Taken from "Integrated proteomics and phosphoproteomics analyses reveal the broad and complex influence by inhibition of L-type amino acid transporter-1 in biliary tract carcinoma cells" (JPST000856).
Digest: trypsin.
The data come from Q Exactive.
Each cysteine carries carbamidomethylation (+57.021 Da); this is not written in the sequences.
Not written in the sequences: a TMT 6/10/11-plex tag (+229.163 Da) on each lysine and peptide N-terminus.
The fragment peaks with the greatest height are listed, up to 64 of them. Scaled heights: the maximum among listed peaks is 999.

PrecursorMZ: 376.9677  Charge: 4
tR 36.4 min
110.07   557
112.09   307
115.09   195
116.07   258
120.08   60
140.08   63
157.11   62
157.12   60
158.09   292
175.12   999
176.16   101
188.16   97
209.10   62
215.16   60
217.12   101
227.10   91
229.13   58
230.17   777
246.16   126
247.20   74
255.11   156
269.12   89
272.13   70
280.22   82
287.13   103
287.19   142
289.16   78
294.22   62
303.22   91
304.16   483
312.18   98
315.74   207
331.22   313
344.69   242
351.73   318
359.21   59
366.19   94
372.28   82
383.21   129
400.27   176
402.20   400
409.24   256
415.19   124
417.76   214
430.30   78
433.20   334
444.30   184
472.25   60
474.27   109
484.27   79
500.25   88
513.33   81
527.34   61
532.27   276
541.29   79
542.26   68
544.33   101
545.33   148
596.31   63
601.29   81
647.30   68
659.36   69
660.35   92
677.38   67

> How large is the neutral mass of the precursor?
(m/z − 1.00728) × 4 = 1503.842 Da.

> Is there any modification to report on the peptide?
The answer is no.

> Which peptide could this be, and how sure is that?
KDDRVEER
Certainty: 99%
Alternative assignments: none found

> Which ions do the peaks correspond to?
112.09 immonium R-NH3; 157.11 y1-H2O; 158.09 y1-NH3; 175.12 y1; 230.17 cleaved tag; 287.13 y2-NH3; 294.22 b1^2; 304.16 y2; 344.69 y5^2; 351.73 b2^2; 402.20 y6^2; 409.24 b3^2; 415.19 y3-H2O; 433.20 y3; 500.25 int. DRVE; 532.27 y4

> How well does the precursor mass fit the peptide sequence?
Error in ppm: +0.4 (calculated m/z 376.9676).

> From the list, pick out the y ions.
y1, y2, y3, y4, y5 and y6.

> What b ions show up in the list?
b1, b2 and b3.

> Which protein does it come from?
Eukaryotic translation initiation factor 3 subunit A (EIF3A, Q14152), residues 1317 to 1324.